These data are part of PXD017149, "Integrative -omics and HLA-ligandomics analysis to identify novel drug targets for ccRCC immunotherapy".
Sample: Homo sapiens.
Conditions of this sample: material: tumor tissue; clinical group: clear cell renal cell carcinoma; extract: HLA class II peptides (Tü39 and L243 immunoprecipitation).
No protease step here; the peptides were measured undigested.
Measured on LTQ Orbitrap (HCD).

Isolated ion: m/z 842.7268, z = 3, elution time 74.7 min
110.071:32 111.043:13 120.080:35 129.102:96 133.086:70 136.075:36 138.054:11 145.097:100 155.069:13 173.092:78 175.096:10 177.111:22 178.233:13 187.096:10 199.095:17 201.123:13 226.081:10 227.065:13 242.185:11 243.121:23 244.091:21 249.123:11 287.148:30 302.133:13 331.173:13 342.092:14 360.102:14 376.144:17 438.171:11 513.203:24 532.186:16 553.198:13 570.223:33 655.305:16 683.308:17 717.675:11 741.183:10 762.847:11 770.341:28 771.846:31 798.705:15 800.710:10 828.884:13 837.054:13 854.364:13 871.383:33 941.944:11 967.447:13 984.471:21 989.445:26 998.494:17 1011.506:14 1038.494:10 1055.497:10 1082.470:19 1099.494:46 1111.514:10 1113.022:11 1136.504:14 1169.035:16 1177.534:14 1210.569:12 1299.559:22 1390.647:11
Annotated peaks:
376.144 → y3
513.203 → y4
570.223 → y5
683.308 → y6
770.341 → y7
871.383 → y8
984.471 → y9
1099.494 → y10
1390.647 → y12
1055.497 → y18(2+)
1113.022 → y19(2+)
1177.534 → y20(2+)
173.092 → b2
302.133 → b3
532.186 → b5
989.445 → b9
1136.504 → b10
1299.559 → b11
771.846 → b13(2+)
244.091 → y2-H2O
553.198 → y5-NH3
854.364 → y8-NH3
967.447 → y9-NH3
1082.470 → y10-NH3
1210.569 → y11-NH3
1169.035 → y20-NH3(2+)
762.847 → b13-H2O(2+)
145.097 → a2
837.054 → precursor-NH3(3+)
201.123 → internal-SL
242.185 → internal-LK
342.092 → internal-EDD-H2O
360.102 → internal-EDD
438.171 → internal-GHNE
110.071 → immonium H
120.080 → immonium F
136.075 → immonium Y
First choice: TAEDDLKTDFYKDLTSLGHNEN
Est. probability: 99%
Elemental formula: C108H164N28O42; Calculated mass: 2525.1558 Da; Explained intensity: 63%; Protein match: Complement component C6 (C6, P13671); Species: Homo sapiens; Measured neutral mass: 2525.159 Da